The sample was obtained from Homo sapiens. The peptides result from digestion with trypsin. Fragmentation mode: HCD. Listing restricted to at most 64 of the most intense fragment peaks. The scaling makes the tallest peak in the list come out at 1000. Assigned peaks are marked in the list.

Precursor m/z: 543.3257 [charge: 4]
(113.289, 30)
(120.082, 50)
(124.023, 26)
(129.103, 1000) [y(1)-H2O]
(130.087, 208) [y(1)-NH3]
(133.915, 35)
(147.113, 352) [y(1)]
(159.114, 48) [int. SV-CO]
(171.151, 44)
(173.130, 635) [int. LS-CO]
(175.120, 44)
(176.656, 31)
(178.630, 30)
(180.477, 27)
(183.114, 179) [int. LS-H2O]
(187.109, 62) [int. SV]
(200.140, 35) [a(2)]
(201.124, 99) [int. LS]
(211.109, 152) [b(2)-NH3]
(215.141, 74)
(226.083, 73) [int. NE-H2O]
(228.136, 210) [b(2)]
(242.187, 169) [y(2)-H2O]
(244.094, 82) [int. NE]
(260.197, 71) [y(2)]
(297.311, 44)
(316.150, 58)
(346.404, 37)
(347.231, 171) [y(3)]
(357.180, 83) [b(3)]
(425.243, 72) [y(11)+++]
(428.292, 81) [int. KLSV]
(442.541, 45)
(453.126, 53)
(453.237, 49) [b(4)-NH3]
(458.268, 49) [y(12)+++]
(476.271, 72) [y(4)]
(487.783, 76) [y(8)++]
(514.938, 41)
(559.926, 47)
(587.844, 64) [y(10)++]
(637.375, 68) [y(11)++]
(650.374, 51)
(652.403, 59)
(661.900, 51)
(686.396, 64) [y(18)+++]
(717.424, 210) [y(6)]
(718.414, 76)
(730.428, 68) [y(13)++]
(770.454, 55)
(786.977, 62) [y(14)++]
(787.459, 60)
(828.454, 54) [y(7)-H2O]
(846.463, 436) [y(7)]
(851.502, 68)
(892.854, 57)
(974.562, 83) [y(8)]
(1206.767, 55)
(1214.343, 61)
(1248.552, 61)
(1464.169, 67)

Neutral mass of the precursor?
By the relation M = (m/z − 1.00728) × 4, M is 2169.274 Da.

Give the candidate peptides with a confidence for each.
LNELKLSVVSLKEIQESLK - 99%

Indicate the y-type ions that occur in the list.
y1, y2, y3, y4, y6, y7, y8, y10, y11, y12, y13, y14 and y18.

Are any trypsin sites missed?
Yes; the enzyme missed 2, after K5 and K12.

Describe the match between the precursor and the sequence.
Calculated m/z: 543.3228; error: +5.4 ppm.

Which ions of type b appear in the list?
b2 and b3.